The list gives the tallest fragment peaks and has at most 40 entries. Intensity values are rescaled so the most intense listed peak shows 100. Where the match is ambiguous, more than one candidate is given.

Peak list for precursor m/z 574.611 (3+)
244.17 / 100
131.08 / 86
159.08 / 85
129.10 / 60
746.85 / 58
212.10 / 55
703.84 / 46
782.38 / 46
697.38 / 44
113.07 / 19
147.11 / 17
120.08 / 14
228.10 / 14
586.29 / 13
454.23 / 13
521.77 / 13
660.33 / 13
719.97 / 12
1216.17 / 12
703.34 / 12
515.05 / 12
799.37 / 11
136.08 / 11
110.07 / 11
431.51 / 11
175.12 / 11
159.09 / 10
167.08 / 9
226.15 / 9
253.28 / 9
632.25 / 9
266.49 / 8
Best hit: ASASSFEC(cam)GKPQVEPK (0.99)
Modifications: carbamidomethylation on C8
Chemical formula: C73H116N20O26S
Intensity explained: 73%
Bond coverage: 8 of 15
Protein match: Plasminogen (Plg, P20918)
Species: Mus musculus
Measured neutral mass: 1720.811 Da
Termini: one end was not made by the enzyme
Residues whose order the peaks leave open: A1-S2, S5-F6, C8-K10, P11-E14
Assignments:
244.17 / 100 [y2]
131.08 / 86 [a2]
159.08 / 85 [b2]
129.10 / 60 [y1-H2O]
746.85 / 58 [y13^2]
212.10 / 55 [b3-H2O]
703.84 / 46 [none]
782.38 / 46 [y14^2]
697.38 / 44 [y6]
113.07 / 19 [none]
147.11 / 17 [y1]
120.08 / 14 [immonium F]
228.10 / 14 [none]
586.29 / 13 [y10^2]
454.23 / 13 [internal-PQVE]
521.77 / 13 [y9^2]
660.33 / 13 [none]
719.97 / 12 [none]
1216.17 / 12 [none]
703.34 / 12 [y12^2]
515.05 / 12 [none]
799.37 / 11 [none]
136.08 / 11 [none]
110.07 / 11 [none]
431.51 / 11 [none]
175.12 / 11 [none]
159.09 / 10 [none]
167.08 / 9 [none]
226.15 / 9 [y2-H2O]
253.28 / 9 [none]
632.25 / 9 [none]
266.49 / 8 [none]

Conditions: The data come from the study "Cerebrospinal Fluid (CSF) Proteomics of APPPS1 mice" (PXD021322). The sample originates from Mus musculus. Experimental condition: material: cerebrospinal fluid; time: adult. Proteins were subjected to digestion with trypsin. The fragmentation method was HCD, and the measurements were made on Q Exactive.